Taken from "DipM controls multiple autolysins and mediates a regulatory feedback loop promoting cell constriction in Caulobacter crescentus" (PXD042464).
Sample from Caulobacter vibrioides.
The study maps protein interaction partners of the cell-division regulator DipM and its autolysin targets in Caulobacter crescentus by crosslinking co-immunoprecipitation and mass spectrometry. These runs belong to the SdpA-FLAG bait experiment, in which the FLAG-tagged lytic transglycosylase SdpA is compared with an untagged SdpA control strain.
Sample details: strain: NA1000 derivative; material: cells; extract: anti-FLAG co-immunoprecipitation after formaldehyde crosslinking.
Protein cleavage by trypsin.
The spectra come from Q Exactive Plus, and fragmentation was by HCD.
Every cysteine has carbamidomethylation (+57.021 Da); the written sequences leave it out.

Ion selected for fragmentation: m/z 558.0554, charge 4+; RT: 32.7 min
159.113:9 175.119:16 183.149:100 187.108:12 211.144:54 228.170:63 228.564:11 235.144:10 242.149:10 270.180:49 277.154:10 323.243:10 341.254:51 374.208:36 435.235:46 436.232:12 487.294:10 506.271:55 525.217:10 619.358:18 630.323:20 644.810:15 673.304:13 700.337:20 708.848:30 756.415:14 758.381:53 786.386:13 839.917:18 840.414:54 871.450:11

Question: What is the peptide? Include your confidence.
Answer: VKIPIYVQSSKDDHIAPYR
ID confidence: 0.99
Other candidates: n/a

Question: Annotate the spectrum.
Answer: 175.119 -> y1, 211.144 -> b2-NH3, 228.170 -> b2, 277.154 -> int. IY, 323.243 -> b3-H2O, 341.254 -> b3, 374.208 -> int. PIY, 435.235 -> y3, 487.294 -> int. IPIY, 506.271 -> y4, 619.358 -> y5, 630.323 -> y16 3+, 644.810 -> y11 2+, 700.337 -> y12-NH3 2+, 708.848 -> y12 2+, 756.415 -> y6, 758.381 -> y13 2+, 839.917 -> y14 2+, 871.450 -> y7

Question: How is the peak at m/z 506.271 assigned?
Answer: The peak at m/z 506.271 is assigned to y4, which represents the last 4 residues (APYR), charge 1+.

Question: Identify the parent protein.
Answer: Poly(3-hydroxyalkanoate) polymerase (CCNA_01444, A0A0H3C9D4), residues 550 to 568.

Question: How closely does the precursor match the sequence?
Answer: The deviation from the calculated m/z of 558.0561 is -1.3 ppm.

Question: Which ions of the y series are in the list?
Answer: y1, y3, y4, y5, y6, y7, y11, y12, y13, y14 and y16.